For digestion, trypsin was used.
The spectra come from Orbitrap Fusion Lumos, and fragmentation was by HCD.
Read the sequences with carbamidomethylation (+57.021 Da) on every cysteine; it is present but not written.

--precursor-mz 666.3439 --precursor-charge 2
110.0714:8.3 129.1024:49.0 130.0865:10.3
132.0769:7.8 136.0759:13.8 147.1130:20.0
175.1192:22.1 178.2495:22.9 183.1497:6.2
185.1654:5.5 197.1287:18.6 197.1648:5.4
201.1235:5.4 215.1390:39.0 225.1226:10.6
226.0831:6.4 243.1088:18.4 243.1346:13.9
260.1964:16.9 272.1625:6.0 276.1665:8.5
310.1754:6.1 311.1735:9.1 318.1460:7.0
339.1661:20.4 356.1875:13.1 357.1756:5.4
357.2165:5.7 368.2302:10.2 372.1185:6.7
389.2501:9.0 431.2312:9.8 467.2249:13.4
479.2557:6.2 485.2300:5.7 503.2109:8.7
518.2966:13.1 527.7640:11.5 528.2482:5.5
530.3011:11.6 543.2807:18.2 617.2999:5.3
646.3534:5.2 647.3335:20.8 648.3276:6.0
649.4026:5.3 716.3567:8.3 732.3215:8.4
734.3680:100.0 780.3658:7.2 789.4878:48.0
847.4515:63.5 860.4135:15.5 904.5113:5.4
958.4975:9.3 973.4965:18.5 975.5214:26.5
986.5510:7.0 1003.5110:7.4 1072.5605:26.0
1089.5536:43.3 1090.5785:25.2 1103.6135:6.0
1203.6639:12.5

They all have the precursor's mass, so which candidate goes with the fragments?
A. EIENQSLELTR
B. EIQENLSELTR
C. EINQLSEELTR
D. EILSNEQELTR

Answer: C (EINQLSEELTR).

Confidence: high, 99%
Ion assignments: 175.1192 is y1, 201.1235 is int(LS), 215.1390 is a2, 225.1226 is b2-18, 243.1088 is int(NQ), 243.1346 is b2, 276.1665 is y2, 339.1661 is b3-18, 357.1756 is b3, 389.2501 is y3, 467.2249 is b4-18, 479.2557 is y8-18(2+), 485.2300 is b4, 518.2966 is y4, 647.3335 is y5, 716.3567 is y6-18, 734.3680 is y6, 847.4515 is y7, 958.4975 is y8-17, 975.5214 is y8, 1089.5536 is y9
Another precursor seems to contribute: KLDADPGYLVIK [z=2] - 147.1130 is y1, 260.1964 is y2, 543.2807 is b5, 789.4878 is y7, 860.4135 is b8, 904.5113 is y8, 973.4965 is b9, 1072.5605 is b10, 1090.5785 is y10, 1203.6639 is y11